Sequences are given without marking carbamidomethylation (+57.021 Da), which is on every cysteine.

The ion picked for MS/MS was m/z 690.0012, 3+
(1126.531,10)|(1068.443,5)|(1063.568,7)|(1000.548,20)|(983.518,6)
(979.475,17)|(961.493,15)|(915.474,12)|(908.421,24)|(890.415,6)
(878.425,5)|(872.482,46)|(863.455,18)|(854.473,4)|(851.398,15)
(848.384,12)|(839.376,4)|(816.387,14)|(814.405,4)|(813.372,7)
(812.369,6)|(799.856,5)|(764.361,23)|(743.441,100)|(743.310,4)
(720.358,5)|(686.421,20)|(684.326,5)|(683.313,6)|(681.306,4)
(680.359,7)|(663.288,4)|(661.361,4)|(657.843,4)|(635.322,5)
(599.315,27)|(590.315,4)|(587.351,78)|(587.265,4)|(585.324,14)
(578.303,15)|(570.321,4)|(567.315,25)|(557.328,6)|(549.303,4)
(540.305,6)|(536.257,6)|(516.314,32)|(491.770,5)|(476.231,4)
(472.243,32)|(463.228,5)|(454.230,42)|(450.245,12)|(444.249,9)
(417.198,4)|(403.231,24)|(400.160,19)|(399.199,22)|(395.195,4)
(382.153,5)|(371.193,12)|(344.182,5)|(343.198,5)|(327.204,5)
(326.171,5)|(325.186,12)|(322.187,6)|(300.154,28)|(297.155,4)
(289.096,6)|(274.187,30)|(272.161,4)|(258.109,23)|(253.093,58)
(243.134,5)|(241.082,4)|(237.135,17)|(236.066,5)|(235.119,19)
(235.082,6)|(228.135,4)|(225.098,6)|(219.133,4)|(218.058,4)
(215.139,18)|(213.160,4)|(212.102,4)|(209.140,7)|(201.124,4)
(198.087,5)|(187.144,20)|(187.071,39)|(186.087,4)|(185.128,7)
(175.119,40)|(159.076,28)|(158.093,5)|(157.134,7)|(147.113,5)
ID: ALHQGAGESGCQEGVAIEVR
Estimated probability: 0.99
Mods: only the fixed ones
Molecular formula: C84H138N28O31S
Precursor mass error: +0.7 ppm
Share of listed intensity explained: 46%
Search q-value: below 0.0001
From protein: Right handed beta helix domain-containing protein (MXAN_1632, Q1DBT9)
Protein positions: 587-606
Neutral mass: 2066.982 Da
Order taken from the database: A1-L2, G5-A6
Interpreted peaks:
175.119 y1
274.187 y2
403.231 y3
516.314 y4
587.351 y5
686.421 y6
743.441 y7
872.482 y8
1000.548 y9
185.128 b2
322.187 b3
450.245 b4
578.303 b6
635.322 b7
764.361 b8
851.398 b9
908.421 b10
1068.443 b11
663.288 b13 2+
158.093 y1-NH3
570.321 y5-NH3
854.473 y8-H2O
983.518 y9-NH3
491.770 y9-H2O 2+
417.198 b9-H2O 2+
890.415 b10-H2O
157.134 a2
684.326 p-NH3 3+
186.087 int. QG
215.139 int. IE-CO
218.058 int. GC
228.135 int. GVA
243.134 int. IE
258.109 int. QE
289.096 int. CQ
Probable co-eluting peptide: DALAPHM(+15.99)SAETLEFHHDK [z=3] - y1 147.113, b2 187.071, b3 300.154, b4 371.193, y3 399.199, y4 536.257, y6 812.369, b8 839.376

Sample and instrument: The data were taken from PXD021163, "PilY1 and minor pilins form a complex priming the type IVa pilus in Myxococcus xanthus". The biological source of the sample is Myxococcus xanthus DK 1622. Experimental condition: strain: DK1622 derivative. Proteolysis: trypsin. The data come from Q Exactive.